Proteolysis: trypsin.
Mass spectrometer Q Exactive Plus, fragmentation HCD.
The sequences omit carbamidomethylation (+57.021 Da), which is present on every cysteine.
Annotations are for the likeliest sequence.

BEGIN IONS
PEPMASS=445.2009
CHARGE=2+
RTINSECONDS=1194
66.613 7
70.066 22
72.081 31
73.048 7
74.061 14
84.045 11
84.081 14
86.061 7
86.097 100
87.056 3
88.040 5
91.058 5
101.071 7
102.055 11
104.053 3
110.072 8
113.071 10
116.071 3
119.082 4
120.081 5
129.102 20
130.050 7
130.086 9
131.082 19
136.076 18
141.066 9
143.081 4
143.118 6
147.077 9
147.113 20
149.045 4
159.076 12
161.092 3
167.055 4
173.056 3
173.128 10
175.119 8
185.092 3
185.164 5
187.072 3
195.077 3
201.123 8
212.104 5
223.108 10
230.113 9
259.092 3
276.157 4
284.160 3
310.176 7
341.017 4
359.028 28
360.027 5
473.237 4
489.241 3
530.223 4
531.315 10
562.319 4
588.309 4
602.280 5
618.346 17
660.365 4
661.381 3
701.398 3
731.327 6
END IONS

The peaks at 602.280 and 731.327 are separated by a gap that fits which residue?
gap=129.047; residue=glutamate (E); residue mass=129.043

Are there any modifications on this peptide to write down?
No, nothing to report.

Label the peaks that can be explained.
{"y1 +K": 147.113, "y2 +Y": 310.176, "y3 +Y": 473.237, "y4 +E": 602.280, "y5 +E": 731.327, "b2 +GT": 159.076, "y1-H2O": 129.102, "y1-NH3": 130.086, "b2-H2O": 141.066, "a2": 131.082, "Imm-T": 74.061, "Imm-E-H2O": 84.045, "Imm-K-NH3": 84.081, "Imm-E": 102.055, "Imm-Y": 136.076}

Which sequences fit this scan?
GTEEYYK
P(correct): 99%
Not ruled out: -

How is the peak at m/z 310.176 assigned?
m/z 310.176 represents y2, namely the last 2 residues (YK), charge 1+.